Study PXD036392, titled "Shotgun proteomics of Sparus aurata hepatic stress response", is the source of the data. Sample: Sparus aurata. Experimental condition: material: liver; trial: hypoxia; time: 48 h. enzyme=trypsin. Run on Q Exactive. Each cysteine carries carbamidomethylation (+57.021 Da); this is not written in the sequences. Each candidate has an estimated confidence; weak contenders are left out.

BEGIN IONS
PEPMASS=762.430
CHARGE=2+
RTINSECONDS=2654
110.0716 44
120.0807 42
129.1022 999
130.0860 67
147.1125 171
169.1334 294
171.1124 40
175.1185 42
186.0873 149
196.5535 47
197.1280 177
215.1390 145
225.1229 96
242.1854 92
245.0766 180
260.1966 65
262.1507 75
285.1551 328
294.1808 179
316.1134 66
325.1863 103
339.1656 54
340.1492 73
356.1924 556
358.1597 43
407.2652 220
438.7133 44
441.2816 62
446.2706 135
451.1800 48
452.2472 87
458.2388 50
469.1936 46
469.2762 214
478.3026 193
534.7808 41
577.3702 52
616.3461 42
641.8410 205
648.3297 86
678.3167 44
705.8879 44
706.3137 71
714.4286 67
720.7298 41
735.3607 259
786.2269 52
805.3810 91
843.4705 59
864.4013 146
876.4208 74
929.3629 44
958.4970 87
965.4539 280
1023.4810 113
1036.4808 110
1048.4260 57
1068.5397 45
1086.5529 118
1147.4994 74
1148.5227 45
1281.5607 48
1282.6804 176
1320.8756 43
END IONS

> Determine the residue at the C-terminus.
That is lysine (K).

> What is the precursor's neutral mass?
That works out to 1522.845 Da: (m/z − 1.00728) × 2.

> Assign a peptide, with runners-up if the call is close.
LKPVQDEHVAFIK
Chance of being right: 0.99
Not ruled out: n/a

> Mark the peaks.
mz,ion
110.0716,immonium H
120.0807,immonium F
129.1022,y1-18
130.0860,y1-17
147.1125,y1
242.1854,b2
260.1966,y2
325.1863,PVQ internal
407.2652,y3
478.3026,y4
534.7808,y9-18^2
577.3702,y5
641.8410,y11^2
705.8879,y12^2
706.3137,PVQDEH internal
714.4286,y6
843.4705,y7
958.4970,y8
1068.5397,y9-18
1086.5529,y9
1282.6804,y11
Apparently also in the isolation window: ELDEATESSDALSR, charge 2, m/z 761.85; its peaks: y1 175.1185, y2 262.1507, b3 358.1597, y4 446.2706, y6 648.3297, y7 735.3607, y8 864.4013, y9 965.4539